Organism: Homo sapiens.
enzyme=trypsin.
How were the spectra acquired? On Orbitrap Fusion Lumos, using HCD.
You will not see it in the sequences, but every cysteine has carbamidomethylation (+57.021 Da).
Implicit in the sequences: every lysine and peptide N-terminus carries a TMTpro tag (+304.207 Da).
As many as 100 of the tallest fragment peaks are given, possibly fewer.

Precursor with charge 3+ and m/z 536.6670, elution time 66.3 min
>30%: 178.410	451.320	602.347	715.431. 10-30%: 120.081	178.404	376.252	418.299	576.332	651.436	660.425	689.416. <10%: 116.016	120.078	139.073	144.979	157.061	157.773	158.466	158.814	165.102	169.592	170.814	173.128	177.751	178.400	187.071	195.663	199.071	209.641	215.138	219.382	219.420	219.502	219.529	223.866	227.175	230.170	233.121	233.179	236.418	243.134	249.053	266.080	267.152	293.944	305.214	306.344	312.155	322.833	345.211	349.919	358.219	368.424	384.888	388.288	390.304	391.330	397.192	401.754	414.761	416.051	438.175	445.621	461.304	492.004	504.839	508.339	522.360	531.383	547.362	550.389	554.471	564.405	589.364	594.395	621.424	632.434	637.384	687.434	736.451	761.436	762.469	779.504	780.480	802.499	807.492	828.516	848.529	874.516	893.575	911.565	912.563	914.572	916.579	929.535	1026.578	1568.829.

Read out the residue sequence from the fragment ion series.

With m/z 536.6670 and charge 3+, the precursor has a neutral mass of 1606.979 Da.

y fragments, read from the C-terminus, starting with one water and one proton (19.018):
y1 451.320: +432.302 = K(+304.21)
y2 564.405: +113.085 = L/I
y3 651.436: +87.031 = S
y4 780.480: +129.044 = E
Subtracting the last y ion from MH+: 827.51 = an open gap

b series, N-terminal end first, starting from the mass of a proton (1.007):
b1 376.252: +375.245 = A with the terminal +304.21
b3 602.347: +226.095 = tentatively E + P, order unknown
b4 715.431: +113.084 = L/I
b5 828.516: +113.085 = L/I

These singly charged ions give only part of the sequence: A[226.095 Da]LLESLK. L = Leu or Ile.

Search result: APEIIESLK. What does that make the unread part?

PE weighs 226.095, for the gap of 226.095.
Its calculated mass is 1606.979 Da, and the precursor gives 1606.979.

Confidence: near certain, 99%
Fragment annotation: 305.21 (intact tag); 376.25 (b1); 451.32 (y1); 564.41 (y2); 602.35 (b3); 651.44 (y3); 687.43 (a4); 715.43 (b4); 762.47 (y4-H2O); 780.48 (y4); 828.52 (b5); 1026.58 (b7-H2O)